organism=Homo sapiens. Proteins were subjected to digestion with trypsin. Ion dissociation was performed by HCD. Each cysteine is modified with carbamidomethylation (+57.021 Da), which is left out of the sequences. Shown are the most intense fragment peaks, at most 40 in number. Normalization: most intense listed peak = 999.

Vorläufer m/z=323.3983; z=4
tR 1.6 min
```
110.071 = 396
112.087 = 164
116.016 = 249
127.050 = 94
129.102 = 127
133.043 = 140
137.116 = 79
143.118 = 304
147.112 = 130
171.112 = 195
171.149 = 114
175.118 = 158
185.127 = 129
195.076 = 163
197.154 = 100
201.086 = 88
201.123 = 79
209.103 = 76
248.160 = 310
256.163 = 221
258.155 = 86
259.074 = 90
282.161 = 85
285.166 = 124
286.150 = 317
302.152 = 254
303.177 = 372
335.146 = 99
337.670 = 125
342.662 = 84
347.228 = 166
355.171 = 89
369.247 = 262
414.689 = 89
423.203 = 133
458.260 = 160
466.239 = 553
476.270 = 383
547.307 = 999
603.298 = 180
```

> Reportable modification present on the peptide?
The answer is no.

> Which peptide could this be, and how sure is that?
RECGNAHYQR - 0.99

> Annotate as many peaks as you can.
110.071 [immonium H], 112.087 [immonium R-NH3], 133.043 [immonium C(cam)], 175.118 [y1], 258.155 [a2], 285.166 [y2-H2O], 286.150 [b2], 302.152 [y4++], 303.177 [y2], 337.670 [y5++], 414.689 [y7-NH3++], 423.203 [y7++], 466.239 [y3], 603.298 [y4]